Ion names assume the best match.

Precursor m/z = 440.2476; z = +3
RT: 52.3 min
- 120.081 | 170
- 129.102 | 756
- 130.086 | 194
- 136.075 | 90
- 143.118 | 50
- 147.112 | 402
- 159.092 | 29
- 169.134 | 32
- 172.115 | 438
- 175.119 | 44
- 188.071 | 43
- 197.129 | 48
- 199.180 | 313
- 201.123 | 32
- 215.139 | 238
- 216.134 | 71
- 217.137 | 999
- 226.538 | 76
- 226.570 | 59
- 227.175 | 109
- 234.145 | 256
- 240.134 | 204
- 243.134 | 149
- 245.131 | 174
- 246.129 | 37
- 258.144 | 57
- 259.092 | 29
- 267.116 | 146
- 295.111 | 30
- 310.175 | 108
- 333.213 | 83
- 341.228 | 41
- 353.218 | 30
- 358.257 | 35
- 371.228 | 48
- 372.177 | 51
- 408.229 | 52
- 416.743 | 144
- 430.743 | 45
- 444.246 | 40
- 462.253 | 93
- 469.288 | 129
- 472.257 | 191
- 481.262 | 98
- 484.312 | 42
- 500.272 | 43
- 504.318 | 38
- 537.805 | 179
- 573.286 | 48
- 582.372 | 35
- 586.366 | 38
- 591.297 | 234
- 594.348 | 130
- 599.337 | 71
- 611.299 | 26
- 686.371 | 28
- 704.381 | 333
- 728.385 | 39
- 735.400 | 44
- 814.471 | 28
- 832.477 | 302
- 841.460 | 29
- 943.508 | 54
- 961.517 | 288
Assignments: 147.112 y_1 +K, 234.145 y_2 +S, 333.213 y_3 +V, 462.253 y_4 +E, 591.297 y_5 +E, 704.381 y_6 +I, 832.477 y_7 +K, 416.743 y_7++, 961.517 y_8 +E, 481.262 y_8++, 537.805 y_9++ +I, 594.348 y_10++ +L, 245.131 b_2 +ML, 129.102 y_1-H2O, 130.086 y_1-NH3, 216.134 y_2-H2O, 444.246 y_4-H2O, 573.286 y_5-H2O, 686.371 y_6-H2O, 814.471 y_7-H2O, 408.229 y_7-NH3++, 943.508 y_8-H2O, 472.257 y_8-H2O++, 217.137 a_2, 199.180 internal LI-CO, 215.139 internal IE-CO, 227.175 internal LI, 240.134 internal EK-H2O, 243.134 internal IE, 258.144 internal EK, 259.092 internal EE, 353.218 internal IEK-H2O, 371.228 internal IEK, 372.177 internal IEE, 484.312 internal LIEK, 500.272 internal EKIE
Suggested sequence: MLIEKIEEVSK (confident)
Monoisotopic mass: 1317.7214 Da
Share of listed intensity explained: 76%
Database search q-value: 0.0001
From protein: Methyl-accepting chemotaxis protein (Ferpe_0367, H9UAG4)
Precursor neutral mass: 1317.721 Da

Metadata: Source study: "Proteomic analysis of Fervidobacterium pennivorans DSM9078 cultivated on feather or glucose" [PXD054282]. Taxonomy: Fervidobacterium pennivorans DSM 9078. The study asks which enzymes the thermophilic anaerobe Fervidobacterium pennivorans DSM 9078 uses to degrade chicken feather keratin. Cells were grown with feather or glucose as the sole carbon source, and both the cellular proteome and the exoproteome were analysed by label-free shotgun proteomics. The sample: strain: DSM 9078; genome: CP003260. The peptides come from proteins digested with trypsin. The spectra were recorded on Orbitrap Exploris 480.